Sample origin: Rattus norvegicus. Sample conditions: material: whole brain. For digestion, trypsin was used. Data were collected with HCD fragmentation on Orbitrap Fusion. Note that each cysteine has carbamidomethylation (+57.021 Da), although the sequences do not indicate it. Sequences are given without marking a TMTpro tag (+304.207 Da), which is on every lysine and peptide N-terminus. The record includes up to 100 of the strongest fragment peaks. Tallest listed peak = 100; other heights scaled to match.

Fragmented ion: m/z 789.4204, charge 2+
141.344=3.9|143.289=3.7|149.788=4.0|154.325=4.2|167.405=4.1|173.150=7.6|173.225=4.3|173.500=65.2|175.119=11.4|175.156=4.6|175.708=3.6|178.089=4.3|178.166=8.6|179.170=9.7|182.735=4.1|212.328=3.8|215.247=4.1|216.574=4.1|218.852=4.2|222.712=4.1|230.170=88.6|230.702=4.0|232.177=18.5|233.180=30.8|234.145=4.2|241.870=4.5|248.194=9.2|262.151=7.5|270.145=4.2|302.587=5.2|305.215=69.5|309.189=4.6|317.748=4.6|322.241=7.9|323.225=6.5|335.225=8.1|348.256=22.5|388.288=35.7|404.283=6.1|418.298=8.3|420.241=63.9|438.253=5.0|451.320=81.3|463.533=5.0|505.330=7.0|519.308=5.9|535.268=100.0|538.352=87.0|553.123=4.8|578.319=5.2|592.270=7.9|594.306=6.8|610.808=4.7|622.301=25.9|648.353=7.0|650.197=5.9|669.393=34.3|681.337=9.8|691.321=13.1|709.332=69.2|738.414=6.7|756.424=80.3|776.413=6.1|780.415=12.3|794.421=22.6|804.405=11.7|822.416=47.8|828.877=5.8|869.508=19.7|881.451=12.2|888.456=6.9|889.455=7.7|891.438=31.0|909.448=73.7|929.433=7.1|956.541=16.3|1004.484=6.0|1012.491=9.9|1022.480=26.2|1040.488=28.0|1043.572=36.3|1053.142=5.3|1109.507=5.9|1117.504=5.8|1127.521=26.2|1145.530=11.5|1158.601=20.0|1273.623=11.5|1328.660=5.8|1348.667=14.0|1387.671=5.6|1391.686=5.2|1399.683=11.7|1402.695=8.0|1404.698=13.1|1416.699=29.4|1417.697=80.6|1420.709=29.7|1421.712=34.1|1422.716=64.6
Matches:
* DDSSLSMSK - confident
Formula: C53[13C]14H114N12[15N]4O24S
Calculated monoisotopic mass: 1576.8264 Da
Mass error: -0.1 ppm
Intensity explained: 54%
Bond coverage: 8 of 8
Measured neutral mass: 1576.826 Da
Identified fragments:
- 305.22: cleaved tag
- 420.24: b1
- 451.32: y1
- 535.27: b2
- 538.35: y2
- 594.31: a3
- 622.30: b3
- 669.39: y3
- 681.34: a4
- 691.32: b4-H2O
- 709.33: b4
- 738.41: y4-H2O
- 756.42: y4
- 780.42: precursor-H2O²⁺
- 794.42: a5
- 804.41: b5-H2O
- 822.42: b5
- 869.51: y5
- 881.45: a6
- 891.44: b6-H2O
- 909.45: b6
- 956.54: y6
- 1012.49: a7
- 1022.48: b7-H2O
- 1040.49: b7
- 1043.57: y7
- 1109.51: b8-H2O
- 1127.52: b8
- 1158.60: y8